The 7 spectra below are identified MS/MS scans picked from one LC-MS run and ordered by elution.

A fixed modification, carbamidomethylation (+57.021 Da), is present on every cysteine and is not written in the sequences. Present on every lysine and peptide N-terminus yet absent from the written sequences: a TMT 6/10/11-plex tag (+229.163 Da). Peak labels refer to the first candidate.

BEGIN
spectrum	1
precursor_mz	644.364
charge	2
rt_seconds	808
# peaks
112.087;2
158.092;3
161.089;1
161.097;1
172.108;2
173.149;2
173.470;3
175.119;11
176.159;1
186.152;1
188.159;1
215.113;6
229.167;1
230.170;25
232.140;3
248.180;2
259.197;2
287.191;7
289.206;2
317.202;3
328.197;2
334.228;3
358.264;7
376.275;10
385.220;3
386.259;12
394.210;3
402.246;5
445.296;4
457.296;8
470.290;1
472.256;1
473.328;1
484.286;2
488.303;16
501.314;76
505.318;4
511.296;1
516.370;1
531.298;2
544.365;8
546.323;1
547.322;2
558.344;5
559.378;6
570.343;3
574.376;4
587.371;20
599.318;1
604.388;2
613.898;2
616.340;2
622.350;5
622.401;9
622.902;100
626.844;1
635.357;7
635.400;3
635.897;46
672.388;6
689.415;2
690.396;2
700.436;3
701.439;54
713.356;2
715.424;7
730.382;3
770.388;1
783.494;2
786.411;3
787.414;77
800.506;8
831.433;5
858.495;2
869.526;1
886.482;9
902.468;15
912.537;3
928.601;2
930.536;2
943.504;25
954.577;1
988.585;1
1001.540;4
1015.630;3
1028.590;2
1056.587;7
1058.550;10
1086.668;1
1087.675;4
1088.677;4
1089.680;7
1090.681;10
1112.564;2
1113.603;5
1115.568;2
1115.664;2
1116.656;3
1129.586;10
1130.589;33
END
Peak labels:
175.119	y1 +R
232.140	y2 +G
402.246	y4 +GI
501.314	y5 +V
616.340	y6 +D
730.382	y7 +N
831.433	y8 +T
902.468	y9 +A
1001.540	y10 +V
287.191	b1 +G
386.259	b2 +V
457.296	b3 +A
558.344	b4 +T
672.388	b5 +N
787.414	b6 +D
886.482	b7 +V
943.504	b8 +G
1056.587	b9 +I
1113.603	b10 +G
158.092	y1-NH3
215.113	y2-NH3
328.197	y3-NH3
385.220	y4-NH3
484.286	y5-NH3
599.318	y6-NH3
713.356	y7-NH3
770.388	b6-NH3
259.197	a1
358.264	a2
1028.590	a9
635.357	precursor-H2O++
112.087	immonium R-NH3
230.170	intact tag
Interpretation: GVATNDVGIGR
Confidence: very high

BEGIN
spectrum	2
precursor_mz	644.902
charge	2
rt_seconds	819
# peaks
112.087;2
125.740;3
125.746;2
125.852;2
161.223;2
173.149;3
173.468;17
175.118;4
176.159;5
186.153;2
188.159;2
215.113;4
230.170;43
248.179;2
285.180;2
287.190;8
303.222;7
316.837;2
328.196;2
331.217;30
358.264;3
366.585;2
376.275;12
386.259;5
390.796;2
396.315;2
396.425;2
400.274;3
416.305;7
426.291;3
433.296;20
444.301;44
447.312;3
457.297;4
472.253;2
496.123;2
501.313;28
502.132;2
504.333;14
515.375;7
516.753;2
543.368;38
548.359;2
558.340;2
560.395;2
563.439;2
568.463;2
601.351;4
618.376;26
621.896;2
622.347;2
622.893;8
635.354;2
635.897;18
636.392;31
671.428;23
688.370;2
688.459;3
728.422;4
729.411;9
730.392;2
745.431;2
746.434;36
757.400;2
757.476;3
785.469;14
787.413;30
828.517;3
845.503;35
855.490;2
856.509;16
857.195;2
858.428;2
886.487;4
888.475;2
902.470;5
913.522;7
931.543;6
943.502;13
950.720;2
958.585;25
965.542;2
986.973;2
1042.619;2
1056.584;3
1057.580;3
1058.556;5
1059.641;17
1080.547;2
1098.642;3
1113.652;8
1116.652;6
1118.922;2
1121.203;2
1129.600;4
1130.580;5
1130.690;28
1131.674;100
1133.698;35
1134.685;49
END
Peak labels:
376.275	y1 +K
433.296	y2 +G
504.333	y3 +A
618.376	y4 +N
746.434	y5 +Q
845.503	y6 +V
958.585	y7 +L
331.217	b1 +T
444.301	b2 +L
543.368	b3 +V
671.428	b4 +Q
785.469	b5 +N
856.509	b6 +A
913.522	b7 +G
358.264	y1-H2O
601.351	y4-NH3
729.411	y5-NH3
426.291	b2-H2O
303.222	a1
416.305	a2
515.375	a3
757.476	a5
828.517	a6
635.897	precursor-H2O++
636.392	precursor-NH3++
230.170	intact tag
Interpretation: TLVQNAGK
Confidence: very high
Looks chimeric with: GVATNDVGIGR, 2+, precursor 644.36. Ions: y1 175.118, b2 386.259, b3 457.297, y5 501.313, b4 558.340, b6 787.413, y9 902.470, b8 943.502, b9 1056.584

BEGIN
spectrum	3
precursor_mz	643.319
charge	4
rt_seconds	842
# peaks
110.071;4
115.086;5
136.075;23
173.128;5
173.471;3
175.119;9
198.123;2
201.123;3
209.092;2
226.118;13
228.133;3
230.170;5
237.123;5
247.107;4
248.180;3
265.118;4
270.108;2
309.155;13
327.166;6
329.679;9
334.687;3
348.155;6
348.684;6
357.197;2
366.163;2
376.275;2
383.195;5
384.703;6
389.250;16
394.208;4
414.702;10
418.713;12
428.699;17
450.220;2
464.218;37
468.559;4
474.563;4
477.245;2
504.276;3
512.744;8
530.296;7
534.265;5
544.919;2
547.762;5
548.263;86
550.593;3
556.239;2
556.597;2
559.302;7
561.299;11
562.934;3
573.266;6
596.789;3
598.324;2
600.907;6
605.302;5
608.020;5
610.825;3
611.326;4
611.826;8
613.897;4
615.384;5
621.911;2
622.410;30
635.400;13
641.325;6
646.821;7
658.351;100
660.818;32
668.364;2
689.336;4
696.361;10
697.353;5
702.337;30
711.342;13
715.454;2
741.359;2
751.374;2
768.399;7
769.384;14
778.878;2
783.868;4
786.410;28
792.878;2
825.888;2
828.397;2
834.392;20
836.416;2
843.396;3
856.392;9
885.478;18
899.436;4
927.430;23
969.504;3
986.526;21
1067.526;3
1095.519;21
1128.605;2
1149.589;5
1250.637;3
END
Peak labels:
175.119	y1 +R
389.250	y3 +TL
504.276	y4 +D
561.299	y5 +G
658.351	y6 +P
329.679	y6++
786.410	y7 +Q
885.478	y8 +V
986.526	y9 +T
1149.589	y10 +Y
1250.637	y11 +T
559.302	b5
696.361	b6 +H
348.684	b6++
856.392	b7 +C
428.699	b7++
927.430	b8 +A
464.218	b8++
512.744	b9++ +P
1095.519	b10 +A
548.263	b10++
596.789	b11++ +P
660.818	b12++ +Q
711.342	b13++ +T
792.878	b14++ +Y
843.396	b15++ +T
641.325	y6-NH3
768.399	y7-H2O
769.384	y7-NH3
384.703	y7-H2O++
969.504	y9-NH3
702.337	b13-H2O++
783.868	b14-H2O++
834.392	b15-H2O++
668.364	a6
828.397	a7
899.436	a8
1067.526	a10
173.128	int(TV-CO)
198.123	int(PQ-CO)
201.123	int(TV)
226.118	int(PQ)
228.133	int(VQ)
237.123	int(TY-CO)
247.107	int(TY-H2O)
265.118	int(TY)
270.108	int(PGD)
309.155	int(PQT-H2O)
327.166	int(PQT)
348.155	int(TYT-H2O)
366.163	int(TYT)
394.208	int(PAPQ)
110.071	immonium H
136.075	immonium Y
230.170	intact tag
Interpretation: SAGGGHCAPAPQTYTVQPGDTLR
Confidence: very high

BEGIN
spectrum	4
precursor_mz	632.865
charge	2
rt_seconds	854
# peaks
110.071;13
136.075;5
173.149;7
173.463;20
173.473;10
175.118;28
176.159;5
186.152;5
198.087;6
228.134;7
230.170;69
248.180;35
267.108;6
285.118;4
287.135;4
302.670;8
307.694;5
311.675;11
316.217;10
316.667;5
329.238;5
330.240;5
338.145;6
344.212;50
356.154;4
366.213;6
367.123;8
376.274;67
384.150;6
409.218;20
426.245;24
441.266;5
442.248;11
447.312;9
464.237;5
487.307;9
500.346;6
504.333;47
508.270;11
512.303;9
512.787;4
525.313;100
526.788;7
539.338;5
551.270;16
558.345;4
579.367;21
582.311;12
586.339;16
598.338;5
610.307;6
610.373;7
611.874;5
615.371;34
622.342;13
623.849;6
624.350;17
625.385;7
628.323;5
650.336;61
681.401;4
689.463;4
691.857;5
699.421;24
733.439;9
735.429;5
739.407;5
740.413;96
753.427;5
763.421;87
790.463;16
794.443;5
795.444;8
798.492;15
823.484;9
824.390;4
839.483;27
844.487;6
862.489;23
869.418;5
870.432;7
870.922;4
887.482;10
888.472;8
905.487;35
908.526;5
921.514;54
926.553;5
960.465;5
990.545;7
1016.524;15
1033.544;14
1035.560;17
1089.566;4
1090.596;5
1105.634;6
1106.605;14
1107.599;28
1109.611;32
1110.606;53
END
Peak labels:
175.118	y1 +R
426.245	y4 +PPG
525.313	y5 +V
753.427	y7 +LD
921.514	y9 +PA
344.212	b1 +N
441.266	b2 +P
512.303	b3 +A
625.385	b4 +L
740.413	b5 +D
839.483	b6 +V
409.218	y4-NH3
316.217	a1
624.350	precursor-NH3++
230.170	intact tag
Interpretation: NPALDVPPGR
Confidence: very high

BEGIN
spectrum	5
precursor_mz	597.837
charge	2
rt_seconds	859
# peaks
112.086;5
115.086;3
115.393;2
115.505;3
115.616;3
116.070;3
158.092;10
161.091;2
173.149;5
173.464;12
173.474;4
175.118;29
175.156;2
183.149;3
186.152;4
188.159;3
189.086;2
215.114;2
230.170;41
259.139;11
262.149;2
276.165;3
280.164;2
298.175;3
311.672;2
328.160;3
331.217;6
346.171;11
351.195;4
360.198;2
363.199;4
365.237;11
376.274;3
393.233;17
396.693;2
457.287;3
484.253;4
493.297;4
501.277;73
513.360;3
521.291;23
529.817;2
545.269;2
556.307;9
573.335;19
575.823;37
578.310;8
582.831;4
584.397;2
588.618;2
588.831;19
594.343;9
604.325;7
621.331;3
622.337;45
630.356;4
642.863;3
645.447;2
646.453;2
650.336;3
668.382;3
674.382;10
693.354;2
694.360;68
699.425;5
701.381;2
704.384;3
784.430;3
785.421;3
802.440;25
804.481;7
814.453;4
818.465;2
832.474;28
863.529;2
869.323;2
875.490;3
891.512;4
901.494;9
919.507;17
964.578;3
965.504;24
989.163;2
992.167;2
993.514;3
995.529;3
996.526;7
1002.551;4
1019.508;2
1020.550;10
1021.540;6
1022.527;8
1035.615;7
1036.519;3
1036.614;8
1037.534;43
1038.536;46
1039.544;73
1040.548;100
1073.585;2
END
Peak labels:
175.118	y1 +R
276.165	y2 +T
363.199	y3 +S
573.335	y5 +PL
674.382	y6 +T
802.440	y7 +Q
393.233	b1 +Y
521.291	b2 +Q
622.337	b3 +T
832.474	b5 +PL
919.507	b6 +S
1020.550	b7 +T
158.092	y1-NH3
259.139	y2-NH3
346.171	y3-NH3
556.307	y5-NH3
784.430	y7-H2O
785.421	y7-NH3
604.325	b3-H2O
701.381	b4-H2O
901.494	b6-H2O
1002.551	b7-H2O
365.237	a1
493.297	a2
594.343	a3
804.481	a5
891.512	a6
588.831	precursor-H2O++
280.164	int(PLS-H2O)
298.175	int(PLS)
112.086	immonium R-NH3
230.170	intact tag
Interpretation: YQTPLSTR
Confidence: very high

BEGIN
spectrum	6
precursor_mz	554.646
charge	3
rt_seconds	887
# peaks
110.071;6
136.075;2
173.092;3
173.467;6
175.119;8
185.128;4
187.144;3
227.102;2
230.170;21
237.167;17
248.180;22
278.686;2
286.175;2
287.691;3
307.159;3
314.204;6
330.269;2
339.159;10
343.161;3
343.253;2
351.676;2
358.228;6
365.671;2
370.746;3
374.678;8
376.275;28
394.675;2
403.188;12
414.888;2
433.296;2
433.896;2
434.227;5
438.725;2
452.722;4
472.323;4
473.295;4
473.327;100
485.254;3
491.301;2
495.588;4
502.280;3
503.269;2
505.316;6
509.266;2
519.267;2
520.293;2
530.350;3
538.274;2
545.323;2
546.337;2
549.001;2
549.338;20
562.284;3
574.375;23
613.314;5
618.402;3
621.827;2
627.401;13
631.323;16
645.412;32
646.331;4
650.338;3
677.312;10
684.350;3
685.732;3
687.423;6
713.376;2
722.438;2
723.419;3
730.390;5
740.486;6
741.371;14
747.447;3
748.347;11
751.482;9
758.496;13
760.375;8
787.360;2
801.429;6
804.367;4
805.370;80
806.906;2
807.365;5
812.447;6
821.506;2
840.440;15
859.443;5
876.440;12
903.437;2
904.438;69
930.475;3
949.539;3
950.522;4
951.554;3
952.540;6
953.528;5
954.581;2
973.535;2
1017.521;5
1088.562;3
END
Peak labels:
376.275	y1 +K
473.327	y2 +P
237.167	y2++
574.375	y3 +T
287.691	y3++
645.412	y4 +A
758.496	y5 +I
434.227	b2 +GM(ox)
562.284	b3 +Q
677.312	b4 +D
748.347	b5 +A
805.370	b6 +G
904.438	b7 +V
1017.521	b8 +I
1088.562	b9 +A
278.686	y3-H2O++
627.401	y4-H2O
314.204	y4-H2O++
740.486	y5-H2O
370.746	y5-H2O++
613.314	b4-CH4SO
684.350	b5-CH4SO
741.371	b6-CH4SO
787.360	b6-H2O
840.440	b7-CH4SO
953.528	b8-CH4SO
876.440	a7
173.092	int(AT)
185.128	int(IA)
286.175	int(IAT)
343.161	int(DAGV)
230.170	intact tag
Interpretation: GM(ox)QDAGVIATPK
Confidence: very high

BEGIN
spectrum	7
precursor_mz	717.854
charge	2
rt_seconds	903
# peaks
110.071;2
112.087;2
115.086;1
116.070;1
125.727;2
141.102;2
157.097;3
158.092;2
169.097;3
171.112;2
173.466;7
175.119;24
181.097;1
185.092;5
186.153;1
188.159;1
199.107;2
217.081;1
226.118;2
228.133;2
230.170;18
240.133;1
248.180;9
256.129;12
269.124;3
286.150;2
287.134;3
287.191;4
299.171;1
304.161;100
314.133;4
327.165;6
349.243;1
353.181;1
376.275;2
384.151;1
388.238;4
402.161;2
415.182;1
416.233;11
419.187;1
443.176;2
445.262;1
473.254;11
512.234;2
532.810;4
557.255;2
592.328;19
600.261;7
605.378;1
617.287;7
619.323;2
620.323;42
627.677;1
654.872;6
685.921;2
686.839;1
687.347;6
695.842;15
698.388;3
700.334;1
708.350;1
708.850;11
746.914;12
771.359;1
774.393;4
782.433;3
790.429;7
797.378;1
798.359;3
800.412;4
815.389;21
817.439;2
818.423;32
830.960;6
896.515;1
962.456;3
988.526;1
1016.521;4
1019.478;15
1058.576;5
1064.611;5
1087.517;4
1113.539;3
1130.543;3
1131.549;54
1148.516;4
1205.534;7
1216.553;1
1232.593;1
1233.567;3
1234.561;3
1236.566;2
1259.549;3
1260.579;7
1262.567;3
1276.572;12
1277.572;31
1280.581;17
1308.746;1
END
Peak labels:
175.119	y1 +R
304.161	y2 +E
419.187	y3 +D
617.287	y5 +PT
815.389	y7 +PT
962.456	y8 +F
1019.478	y9 +G
1148.516	y10 +E
287.191	b1 +G
416.233	b2 +E
473.254	b3 +G
620.323	b4 +F
818.423	b6 +PT
1016.521	b8 +PT
1131.549	b9 +D
158.092	y1-NH3
286.150	y2-H2O
287.134	y2-NH3
402.161	y3-NH3
600.261	y5-NH3
797.378	y7-H2O
798.359	y7-NH3
800.412	b6-H2O
1113.539	b9-H2O
388.238	a2
445.262	a3
592.328	a4
790.429	a6
988.526	a8
708.850	precursor-H2O++
171.112	int(PT-CO)
181.097	int(PT-H2O)
199.107	int(PT)
217.081	int(TD)
314.133	int(PTD)
415.182	int(TPTD)
443.176	int(PTDE)
512.234	int(PTPTD)
112.087	immonium R-NH3
230.170	intact tag
Interpretation: GEGFPTPTDER
Confidence: very high

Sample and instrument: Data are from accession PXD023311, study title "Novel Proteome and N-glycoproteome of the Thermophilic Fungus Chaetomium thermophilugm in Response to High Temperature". The sample analysed here came from Thermochaetoides thermophila. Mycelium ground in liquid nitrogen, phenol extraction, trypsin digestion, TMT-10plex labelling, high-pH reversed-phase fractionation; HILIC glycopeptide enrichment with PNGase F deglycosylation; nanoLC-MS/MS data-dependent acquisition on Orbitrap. Recorded for this sample: strain: CGMCC 3.17990; material: mycelium; medium: CCM medium; time: 3 days growth; temperature: 30, 50 and 55 °C mixed in one TMT set; fraction: 1. Digested with trypsin. Instrument = Q Exactive Plus; fragmentation = HCD.